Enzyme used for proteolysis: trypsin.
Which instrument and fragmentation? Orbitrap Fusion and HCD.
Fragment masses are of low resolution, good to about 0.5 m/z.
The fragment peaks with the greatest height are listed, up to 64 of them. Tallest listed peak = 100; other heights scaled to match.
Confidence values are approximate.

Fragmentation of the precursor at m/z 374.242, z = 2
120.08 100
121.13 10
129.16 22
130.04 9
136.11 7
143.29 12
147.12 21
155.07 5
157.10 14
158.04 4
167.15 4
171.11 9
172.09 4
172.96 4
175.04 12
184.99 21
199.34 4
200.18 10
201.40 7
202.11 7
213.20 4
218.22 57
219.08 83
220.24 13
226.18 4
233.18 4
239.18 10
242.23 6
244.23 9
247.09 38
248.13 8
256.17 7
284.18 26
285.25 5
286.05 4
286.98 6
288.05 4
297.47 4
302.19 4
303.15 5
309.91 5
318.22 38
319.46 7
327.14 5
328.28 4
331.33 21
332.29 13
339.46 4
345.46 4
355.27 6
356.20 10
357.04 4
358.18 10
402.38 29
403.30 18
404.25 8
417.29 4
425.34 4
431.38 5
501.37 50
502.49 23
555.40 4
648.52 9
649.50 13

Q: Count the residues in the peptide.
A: 7 residues.

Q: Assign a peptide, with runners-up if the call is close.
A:
* VFVAIAK 0.99

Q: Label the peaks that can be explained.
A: 147.12 y1 | 218.22 y2 | 331.33 y3 | 402.38 y4 | 501.37 y5 | 648.52 y6 | 247.09 b2 | 417.29 b4 | 129.16 y1-H2O | 200.18 y2-H2O | 219.08 a2 | 318.22 a3 | 120.08 Imm-F

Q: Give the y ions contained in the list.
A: y1, y2, y3, y4, y5 and y6.